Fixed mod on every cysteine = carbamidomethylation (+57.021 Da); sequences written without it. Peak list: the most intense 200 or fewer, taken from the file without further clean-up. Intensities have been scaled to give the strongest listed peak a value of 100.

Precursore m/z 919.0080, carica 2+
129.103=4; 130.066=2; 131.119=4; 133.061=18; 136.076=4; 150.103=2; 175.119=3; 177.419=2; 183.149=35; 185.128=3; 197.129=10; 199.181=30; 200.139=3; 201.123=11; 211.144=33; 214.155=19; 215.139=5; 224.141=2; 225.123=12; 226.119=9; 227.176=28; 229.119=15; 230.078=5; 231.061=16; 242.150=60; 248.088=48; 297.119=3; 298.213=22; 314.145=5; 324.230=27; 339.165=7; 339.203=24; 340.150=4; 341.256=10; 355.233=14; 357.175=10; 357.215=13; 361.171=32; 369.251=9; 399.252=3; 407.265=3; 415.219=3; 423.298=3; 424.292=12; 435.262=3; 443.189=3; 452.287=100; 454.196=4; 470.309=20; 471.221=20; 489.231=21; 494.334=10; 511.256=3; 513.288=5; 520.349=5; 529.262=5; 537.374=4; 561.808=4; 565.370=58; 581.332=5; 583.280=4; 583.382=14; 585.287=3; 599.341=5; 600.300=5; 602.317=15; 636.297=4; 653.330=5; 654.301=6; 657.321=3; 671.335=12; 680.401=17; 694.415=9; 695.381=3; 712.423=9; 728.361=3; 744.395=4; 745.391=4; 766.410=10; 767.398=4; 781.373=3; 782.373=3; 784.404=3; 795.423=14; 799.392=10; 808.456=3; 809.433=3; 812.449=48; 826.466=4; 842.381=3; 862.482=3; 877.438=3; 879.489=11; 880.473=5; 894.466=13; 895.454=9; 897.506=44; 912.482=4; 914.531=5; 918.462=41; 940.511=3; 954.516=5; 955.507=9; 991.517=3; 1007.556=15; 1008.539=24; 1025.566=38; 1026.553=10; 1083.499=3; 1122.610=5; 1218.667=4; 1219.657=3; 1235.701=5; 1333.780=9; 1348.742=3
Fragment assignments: 133.061 = y1, 248.088 = y2, 361.171 = y3, 489.231 = y4, 602.317 = y5, 812.449 = y7, 940.511 = y8, 227.176 = b2, 298.213 = b3, 369.251 = b4, 583.382 = b6, 712.423 = b7, 826.466 = b8, 897.506 = b9, 1025.566 = b10, 1122.610 = b11, 1235.701 = b12, 230.078 = y2-18, 231.061 = y2-17, 471.221 = y4-18, 585.287 = y5-17, 795.423 = y7-17, 452.287 = b5-18, 565.370 = b6-18, 694.415 = b7-18, 808.456 = b8-18, 809.433 = b8-17, 879.489 = b9-18, 880.473 = b9-17, 1007.556 = b10-18, 1008.539 = b10-17, 1218.667 = b12-17, 199.181 = a2, 341.256 = a4, 183.149 = int. PI-28, 185.128 = int. IA, 197.129 = int. TI-18, 201.123 = int. ID-28, 211.144 = int. PI, 214.155 = int. LQ-28, 215.139 = int. TI, 226.119 = int. QP, 229.119 = int. ID, 242.150 = int. LQ, 314.145 = int. NAQ, 324.230 = int. PIL, 339.165 = int. IEN-18, 339.203 = int. QPI, 355.233 = int. ILQ, 357.175 = int. IEN, 357.215 = int. IAAT, 415.219 = int. ATIE, 443.189 = int. ENAQ, 680.401 = int. PILQID
Potential peptides: {"IIAATIENAQPILQIDN": "high, 99%"}
Formula: C81H137N21O27
Explained intensity: 74%
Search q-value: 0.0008
From protein: Keratin, type I cytoskeletal 16 (KRT16, P08779)
Position in protein: 178-194
Organism: Homo sapiens

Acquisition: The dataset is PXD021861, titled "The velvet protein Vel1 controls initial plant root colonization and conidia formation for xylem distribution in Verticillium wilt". Organism: Verticillium dahliae JR2. Experimental condition: strain: JR2; material: mycelium; medium: potato dextrose medium; time: 72 h growth; extract: GFP-Trap affinity pull-down. Protease for the digest: trypsin. Instrument for these spectra: Q Exactive HF. The software merged each recognised isotope cluster into one peak at charge 1.